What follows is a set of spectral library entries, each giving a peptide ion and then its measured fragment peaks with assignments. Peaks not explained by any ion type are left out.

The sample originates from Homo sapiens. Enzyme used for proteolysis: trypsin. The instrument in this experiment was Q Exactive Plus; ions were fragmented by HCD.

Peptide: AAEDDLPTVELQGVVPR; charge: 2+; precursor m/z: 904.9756
115.087 | 0.044 a2 / 143.082 | 0.103 b2 / 175.119 | 0.079 y1 / 272.123 | 0.038 b3 / 272.171 | 0.148 y2 /
296.197 | 0.272 internal VVP / 342.094 | 0.053 internal EDD-H2O / 360.104 | 0.066 internal EDD / 371.239 | 0.091 y3 / 387.150 | 0.037 b4 /
431.140 | 0.040 internal AEDD / 502.175 | 0.100 b5 / 527.333 | 0.072 y5 / 587.267 | 0.045 a6 / 597.844 | 0.035 y11++ /
615.263 | 0.051 b6 / 655.391 | 0.051 y6 / 768.471 | 0.073 y7 / 897.514 | 0.142 y8 / 996.580 | 0.046 y9 /
1097.635 | 0.051 y10 / 1176.661 | 0.036 y11-H2O / 1194.684 | 1.000 y11 / 1307.760 | 0.046 y12
Confidence: 0.99

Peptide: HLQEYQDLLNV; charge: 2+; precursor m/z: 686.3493
101.072 | 0.140 imm(Q) / 110.072 | 0.237 imm(H) / 136.076 | 0.341 imm(Y) / 214.118 | 0.142 y2-H2O / 215.102 | 0.485 y2-NH3 /
223.155 | 0.087 a2 / 232.129 | 0.402 y2 / 251.150 | 0.199 b2 / 336.160 | 0.044 b5++ / 361.199 | 0.171 b3-H2O /
379.206 | 0.111 b3 / 400.190 | 0.104 b6++ / 457.702 | 0.190 b7++ / 508.249 | 0.271 b4 / 671.313 | 0.234 b5 /
799.368 | 0.140 b6 / 897.379 | 0.085 b7-NH3 / 914.399 | 1.000 b7 / 999.482 | 0.139 a8 / 1010.453 | 0.079 b8-NH3 /
1027.483 | 0.695 b8 / 1112.564 | 0.072 a9 / 1140.567 | 0.155 b9
Confidence: 0.99

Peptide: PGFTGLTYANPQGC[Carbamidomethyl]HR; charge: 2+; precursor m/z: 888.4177
110.071 | 0.265 imm(H) / 120.081 | 0.344 imm(F) / 127.086 | 0.098 a2 / 136.076 | 0.100 imm(Y) / 155.081 | 0.580 b2 /
175.119 | 0.465 y1 / 274.152 | 0.067 a3 / 302.150 | 0.277 b3 / 312.178 | 0.076 y2 / 385.187 | 0.130 b4-H2O /
403.199 | 0.287 b4 / 529.229 | 0.110 y4 / 545.307 | 0.274 a6 / 555.285 | 0.083 b6-H2O / 573.304 | 0.138 b6 /
656.339 | 0.136 b7-H2O / 754.341 | 1.000 y6 / 868.382 | 0.557 y7 / 879.426 | 0.110 prec-H2O++ / 879.909 | 0.114 prec-NH3++ /
939.421 | 0.584 y8 / 1102.479 | 0.504 y9 / 1203.531 | 0.883 y10 / 1316.636 | 0.134 y11 / 1373.616 | 0.456 y12 /
1474.665 | 0.305 y13
Confidence: 0.99

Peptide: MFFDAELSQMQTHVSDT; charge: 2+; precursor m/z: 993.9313
104.053 | 0.097 imm(M) / 110.072 | 0.065 imm(H) / 120.081 | 0.540 imm(F) / 187.071 | 0.060 internal DA / 201.088 | 0.078 internal AE /
237.135 | 0.061 internal HV / 239.112 | 0.060 internal TH / 251.121 | 1.000 a2 / 263.103 | 0.094 internal FD / 267.150 | 0.055 internal FF-CO /
279.116 | 0.618 b2 / 295.140 | 0.065 internal FF / 316.114 | 0.059 internal DAE / 410.169 | 0.165 internal FFD / 426.182 | 0.077 b3 /
463.181 | 0.071 internal FDAE / 540.239 | 0.065 y5-H2O / 541.210 | 0.088 b4 / 558.248 | 0.228 y5 / 594.233 | 0.049 b5-H2O /
612.246 | 0.072 b5 / 659.291 | 0.074 y6 / 713.297 | 0.071 a6 / 741.284 | 0.053 b6 / 787.351 | 0.049 y7 /
854.372 | 0.155 b7 / 918.396 | 0.174 y8 / 1029.427 | 0.087 y9-NH3 / 1046.458 | 0.054 y9 / 1133.486 | 0.360 y10 /
1246.576 | 0.093 y11 / 1375.595 | 0.087 y12 / 1446.638 | 0.056 y13 / 1561.654 | 0.168 y14
Confidence: 0.99

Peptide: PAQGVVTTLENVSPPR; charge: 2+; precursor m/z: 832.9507
101.071 | 0.343 imm(Q) / 141.102 | 0.141 a2 / 169.097 | 0.270 b2 / 175.119 | 0.288 y1 / 285.156 | 0.231 internal QGV /
297.156 | 0.546 b3 / 354.177 | 0.419 b4 / 369.223 | 0.303 y3 / 425.251 | 0.227 a5 / 453.244 | 0.269 b5 /
456.254 | 0.168 y4 / 552.311 | 0.087 b6 / 669.368 | 0.161 y6 / 798.406 | 0.219 y7 / 1012.533 | 0.213 y9 /
1113.589 | 0.795 y10 / 1212.655 | 1.000 y11 / 1311.720 | 0.223 y12 / 1368.746 | 0.432 y13
Confidence: 0.99